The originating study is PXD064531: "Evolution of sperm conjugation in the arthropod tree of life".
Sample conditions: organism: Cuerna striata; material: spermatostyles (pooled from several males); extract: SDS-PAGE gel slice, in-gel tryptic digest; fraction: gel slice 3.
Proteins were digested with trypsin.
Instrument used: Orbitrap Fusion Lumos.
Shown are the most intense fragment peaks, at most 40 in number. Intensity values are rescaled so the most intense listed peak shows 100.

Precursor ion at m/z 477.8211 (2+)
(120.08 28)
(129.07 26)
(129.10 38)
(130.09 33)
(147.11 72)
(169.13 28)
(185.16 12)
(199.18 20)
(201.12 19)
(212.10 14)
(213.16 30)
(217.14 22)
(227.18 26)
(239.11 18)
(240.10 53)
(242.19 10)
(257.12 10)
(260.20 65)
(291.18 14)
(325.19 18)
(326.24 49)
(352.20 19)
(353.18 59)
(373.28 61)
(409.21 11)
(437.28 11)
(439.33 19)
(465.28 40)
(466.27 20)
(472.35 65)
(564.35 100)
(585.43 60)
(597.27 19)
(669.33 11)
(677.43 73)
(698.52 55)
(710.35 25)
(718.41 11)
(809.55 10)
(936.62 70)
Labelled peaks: 564.35 b5-H2O; 677.43 b6-H2O; 147.11 y1; 260.20 y2; 472.35 y4; 373.28 y3; 585.43 y5; 353.18 b3-NH3; 698.52 y6; 240.10 b2-NH3; 326.24 internal LLV; 465.28 b4-H2O; 129.10 y1-H2O; 130.09 y1-NH3; 213.16 internal LV; 227.18 internal LL; 466.27 b4-NH3; 199.18 internal LL-CO; 352.20 b3-H2O; 439.33 internal LLVL; 239.11 b2-H2O; 185.16 internal LV-CO; 257.12 b2; 809.55 y7-NH3; 242.19 y2-H2O
Leading candidate: QQLLVLLK - 99%
Monoisotopic mass: 953.6274 Da; Mass error: +0.3 ppm; Intensity explained: 76%; Bonds covered: 6 of 7; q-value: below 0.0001